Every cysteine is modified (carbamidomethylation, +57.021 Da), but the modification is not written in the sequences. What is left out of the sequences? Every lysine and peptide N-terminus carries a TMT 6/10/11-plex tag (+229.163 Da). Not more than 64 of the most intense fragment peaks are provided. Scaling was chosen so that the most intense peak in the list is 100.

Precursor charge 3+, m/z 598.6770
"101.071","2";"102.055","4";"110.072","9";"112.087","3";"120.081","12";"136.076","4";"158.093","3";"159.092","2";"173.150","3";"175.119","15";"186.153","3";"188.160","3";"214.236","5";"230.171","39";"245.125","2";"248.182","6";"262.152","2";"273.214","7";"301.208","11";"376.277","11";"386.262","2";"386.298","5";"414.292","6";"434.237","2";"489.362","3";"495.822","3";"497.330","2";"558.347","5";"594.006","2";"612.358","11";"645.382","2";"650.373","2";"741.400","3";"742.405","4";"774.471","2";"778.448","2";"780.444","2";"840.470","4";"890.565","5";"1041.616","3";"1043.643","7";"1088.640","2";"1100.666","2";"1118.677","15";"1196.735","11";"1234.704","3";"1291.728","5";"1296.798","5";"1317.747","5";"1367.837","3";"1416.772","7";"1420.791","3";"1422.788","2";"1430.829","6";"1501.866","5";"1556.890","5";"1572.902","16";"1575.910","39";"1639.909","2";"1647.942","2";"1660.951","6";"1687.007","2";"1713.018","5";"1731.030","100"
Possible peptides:
  ALM[Oxidation]DEVVKATSR - firm
Modifications: oxidation on M3
Molecular formula: C71[13C]8H138N18[15N]2O24S
Theoretical neutral mass: 1793.0123 Da
Matched intensity: 31%
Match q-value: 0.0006
Protein: Phosphoglycerate kinase 1 (PGK1, P00558)
Protein's organism: Homo sapiens
Annotation: 230.17 [whole tag] | 1118.68 [y8+] | 175.12 [y1+] | 612.36 [b4-CH4SO+] | 301.21 [b1+] | 273.21 [a1+] | 414.29 [b2+] | 386.30 [a2+] | 890.57 [y6+] | 1296.80 [b8-CH4SO+] | 102.06 [imm E] | 840.47 [b6-CH4SO+] | 741.40 [b5-CH4SO+] | 112.09 [imm R-NH3] | 158.09 [y1-NH3+] | 1367.84 [b9-CH4SO+] | 497.33 [b3-CH4SO+] | 262.15 [y2+] | 434.24 [y4+] | 774.47 [y5-NH3+] | 245.13 [y2-NH3+] | 1100.67 [y8-H2O+]

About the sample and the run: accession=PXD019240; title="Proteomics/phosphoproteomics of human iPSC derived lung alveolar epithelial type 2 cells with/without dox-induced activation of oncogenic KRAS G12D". Species sampled: Homo sapiens. Experimental condition: strain: iPSC line with NKX2-1 GFP and SFTPC tdTomato reporters; material: iPSC-derived alveolar epithelial type 2 cells; genotype: doxycycline-inducible KRAS G12D in AAVS1; extract: whole proteome; tmt mix: doxycycline vs vehicle. Protein cleavage by trypsin. Acquisition instrument: Q Exactive HF-X. Fragment peaks have been charge-reduced to 1+ wherever their charge could be determined.